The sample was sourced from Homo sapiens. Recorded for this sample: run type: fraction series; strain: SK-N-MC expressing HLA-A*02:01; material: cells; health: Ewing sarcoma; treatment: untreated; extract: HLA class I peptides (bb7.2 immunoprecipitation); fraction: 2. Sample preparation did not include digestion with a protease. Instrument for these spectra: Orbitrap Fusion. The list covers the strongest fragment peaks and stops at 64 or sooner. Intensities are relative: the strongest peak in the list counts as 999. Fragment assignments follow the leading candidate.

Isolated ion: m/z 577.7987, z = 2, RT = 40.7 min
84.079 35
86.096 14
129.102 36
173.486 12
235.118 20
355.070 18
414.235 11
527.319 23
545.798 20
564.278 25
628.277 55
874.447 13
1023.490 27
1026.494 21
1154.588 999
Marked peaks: 1154.588 -> parent+, 628.277 -> y5+, 1023.490 -> b9+, 564.278 -> y5-CH4SO+, 527.319 -> b5+, 1026.494 -> y9+, 545.798 -> parent-CH4SO++, 86.096 -> imm(L/I), 414.235 -> b4+
Likeliest peptide: KAVDIPHM[+15.9949]DI
ID confidence: good
Chemical formula: C50H83N13O16S | Calculated mass: 1153.5801 Da | Backbone bonds with an ion: 4 of 9 | Residues whose order the peaks leave open: A2-D4, P6-D9